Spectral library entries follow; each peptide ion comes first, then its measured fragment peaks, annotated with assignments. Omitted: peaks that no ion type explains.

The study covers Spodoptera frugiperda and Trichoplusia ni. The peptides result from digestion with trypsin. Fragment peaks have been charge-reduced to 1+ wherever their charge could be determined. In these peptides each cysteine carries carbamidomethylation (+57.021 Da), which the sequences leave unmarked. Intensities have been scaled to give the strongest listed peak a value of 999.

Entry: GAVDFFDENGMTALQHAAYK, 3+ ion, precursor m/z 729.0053
120.081 474 Imm-F
129.066 241 b2
129.102 48 y1-18
136.076 80 Imm-Y
147.113 237 y1
187.107 64 internal-VD-28
215.103 340 internal-VD
228.134 264 b3
235.108 373 internal-AY
245.077 55 internal-DE
263.103 488 internal-DF
292.166 55 y2-18
310.177 219 y2
343.161 228 b4
381.213 189 y3
410.174 117 internal-DFF
452.249 296 y4
525.199 56 internal-DFFD
589.312 488 y5
652.831 61 y12^2
700.344 75 y6-17
717.365 377 y6
830.454 348 y7
901.495 538 y8
970.933 57 y17-17^2
1002.541 999 y9
1133.577 189 y10
1190.599 404 y11
1304.641 544 y12
1433.691 148 y13
1548.713 443 y14
1678.769 128 y15-17
1695.788 548 y15
1842.846 152 y16
1957.888 269 y17
Confidence: almost certain